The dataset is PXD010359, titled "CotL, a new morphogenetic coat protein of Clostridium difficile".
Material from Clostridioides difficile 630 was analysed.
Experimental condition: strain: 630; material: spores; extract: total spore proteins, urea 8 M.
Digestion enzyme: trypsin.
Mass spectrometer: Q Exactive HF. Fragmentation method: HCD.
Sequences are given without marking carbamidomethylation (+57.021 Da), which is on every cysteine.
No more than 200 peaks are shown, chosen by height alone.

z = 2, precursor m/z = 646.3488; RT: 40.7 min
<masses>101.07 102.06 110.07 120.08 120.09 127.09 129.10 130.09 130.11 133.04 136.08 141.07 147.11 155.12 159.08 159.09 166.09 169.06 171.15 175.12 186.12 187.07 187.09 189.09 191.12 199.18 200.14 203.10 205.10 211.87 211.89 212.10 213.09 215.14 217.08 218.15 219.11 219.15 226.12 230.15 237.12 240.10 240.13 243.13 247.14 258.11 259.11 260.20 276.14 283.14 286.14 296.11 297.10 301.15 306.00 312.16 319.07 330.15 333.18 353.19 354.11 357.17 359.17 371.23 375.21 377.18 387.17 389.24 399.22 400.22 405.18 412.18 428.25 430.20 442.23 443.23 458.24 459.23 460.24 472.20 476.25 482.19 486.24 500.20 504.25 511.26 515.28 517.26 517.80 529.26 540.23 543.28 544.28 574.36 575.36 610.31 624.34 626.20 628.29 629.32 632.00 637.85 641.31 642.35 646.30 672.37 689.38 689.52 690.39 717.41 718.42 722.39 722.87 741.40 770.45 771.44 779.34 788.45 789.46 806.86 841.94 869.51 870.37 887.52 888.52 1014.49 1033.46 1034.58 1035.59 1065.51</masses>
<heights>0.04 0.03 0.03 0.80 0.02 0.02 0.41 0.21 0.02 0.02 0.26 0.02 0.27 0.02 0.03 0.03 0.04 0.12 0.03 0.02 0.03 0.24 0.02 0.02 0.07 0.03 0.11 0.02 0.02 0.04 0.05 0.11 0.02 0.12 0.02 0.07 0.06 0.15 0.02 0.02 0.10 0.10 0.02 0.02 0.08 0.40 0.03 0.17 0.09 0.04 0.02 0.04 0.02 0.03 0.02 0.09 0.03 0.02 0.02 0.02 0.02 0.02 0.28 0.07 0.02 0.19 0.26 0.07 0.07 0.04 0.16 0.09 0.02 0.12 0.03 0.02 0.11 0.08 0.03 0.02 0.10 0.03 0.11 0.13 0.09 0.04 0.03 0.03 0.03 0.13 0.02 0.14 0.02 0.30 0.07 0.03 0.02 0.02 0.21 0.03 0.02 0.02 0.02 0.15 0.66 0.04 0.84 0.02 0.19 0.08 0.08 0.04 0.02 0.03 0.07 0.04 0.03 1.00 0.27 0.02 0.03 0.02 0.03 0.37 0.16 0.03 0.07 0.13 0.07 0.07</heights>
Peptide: EGAFVVN(deam)GKEIK
Conf.: 99%
Modifications: deamidation on N7
Monoisotopic mass: 1290.6820 Da
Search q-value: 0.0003
Organism: Clostridioides difficile
Residues whose order the peaks leave open: E1-G2, G8-K9
What each peak is:
- 147.11: y1
- 260.20: y2
- 389.24: y3
- 574.36: y5
- 689.38: y6
- 788.45: y7
- 887.52: y8
- 1034.58: y9
- 517.80: y9^2
- 187.07: b2
- 258.11: b3
- 405.18: b4
- 504.25: b5
- 129.10: y1-18
- 130.09: y1-17
- 371.23: y3-18
- 770.45: y7-18
- 771.44: y7-17
- 869.51: y8-18
- 169.06: b2-18
- 240.10: b3-18
- 387.17: b4-18
- 486.24: b5-18
- 443.23: b9-18^2
- 1014.49: b10-18
- 102.06: a1
- 159.08: a2
- 377.18: a4
- 476.25: a5
- 186.12: internal-GK
- 191.12: internal-AF-28
- 215.14: internal-EI-28
- 219.11: internal-AF
- 219.15: internal-FV-28
- 243.13: internal-EI
- 247.14: internal-FV
- 276.14: internal-GAF
- 301.15: internal-N(deam)GK
- 375.21: internal-GAFV
- 400.22: internal-VN(deam)GK
- 428.25: internal-GKEI
- 430.20: internal-N(deam)GKE
- 120.08: Imm-F
- 130.11: y1-18+i
- 259.11: b3+i
- 575.36: y5+i
- 690.39: y6+i
- 789.46: y7+i
- 888.52: y8+i
- 1035.59: y9+i